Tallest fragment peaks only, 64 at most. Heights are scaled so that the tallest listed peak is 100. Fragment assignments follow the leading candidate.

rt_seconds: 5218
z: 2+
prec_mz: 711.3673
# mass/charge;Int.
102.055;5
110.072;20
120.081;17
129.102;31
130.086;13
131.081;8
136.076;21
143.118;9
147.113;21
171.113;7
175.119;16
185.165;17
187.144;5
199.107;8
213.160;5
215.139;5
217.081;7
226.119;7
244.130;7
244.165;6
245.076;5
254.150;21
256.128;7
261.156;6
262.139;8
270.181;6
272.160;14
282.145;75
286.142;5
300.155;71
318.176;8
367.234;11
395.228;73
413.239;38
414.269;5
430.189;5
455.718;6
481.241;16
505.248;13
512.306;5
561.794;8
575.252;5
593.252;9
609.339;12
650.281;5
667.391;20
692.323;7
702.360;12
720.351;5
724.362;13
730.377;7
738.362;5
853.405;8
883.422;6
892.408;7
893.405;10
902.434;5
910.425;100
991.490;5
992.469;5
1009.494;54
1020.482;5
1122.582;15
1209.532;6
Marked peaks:
- 147.11: y1 +K
- 261.16: y2 +N
- 318.18: y3 +G
- 481.24: y4 +Y
- 609.34: y5 +K
- 724.36: y6 +D
- 853.41: y7 +E
- 910.43: y8 +G
- 455.72: y8++
- 1009.49: y9 +V
- 505.25: y9++
- 1122.58: y10 +L
- 561.79: y10++
- 199.11: b2 +[+27.9949]-IG
- 300.16: b3 +T
- 413.24: b4 +L
- 512.31: b5 +V
- 129.10: y1-H2O
- 130.09: y1-NH3
- 244.13: y2-NH3
- 892.41: y8-H2O
- 893.41: y8-NH3
- 991.49: y9-H2O
- 992.47: y9-NH3
- 282.15: b3-H2O
- 395.23: b4-H2O
- 171.11: a2
- 272.16: a3
- 702.36: precursor-H2O++
- 185.17: int(LV-CO)
- 187.14: int(TL-CO)
- 213.16: int(LV)
- 215.14: int(TL)
- 217.08: int(ED-CO)
- 245.08: int(ED)
- 270.18: int(LVG)
- 286.14: int(VGE)
- 102.06: immonium E
- 136.08: immonium Y
Call: [+27.9949]-IGTLVGEDKYGNK [90%]
Chemical formula: C62H100N16O22
Theoretical neutral mass: 1420.7198 Da
Backbone bonds with an ion: 11 of 12
Protein match: NADH dehydrogenase [ubiquinone] 1 alpha subcomplex subunit 12 (Ndufa12, Q7TMF3)
Species: Mus musculus
Order taken from the database: I1-G2

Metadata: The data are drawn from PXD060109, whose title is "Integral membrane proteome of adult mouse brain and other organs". The biological material was derived from Mus musculus. Sample details: genotype: wild type; material: heart; extract: integral membrane fraction (carbonate-extracted); time: adult. enzyme=trypsin.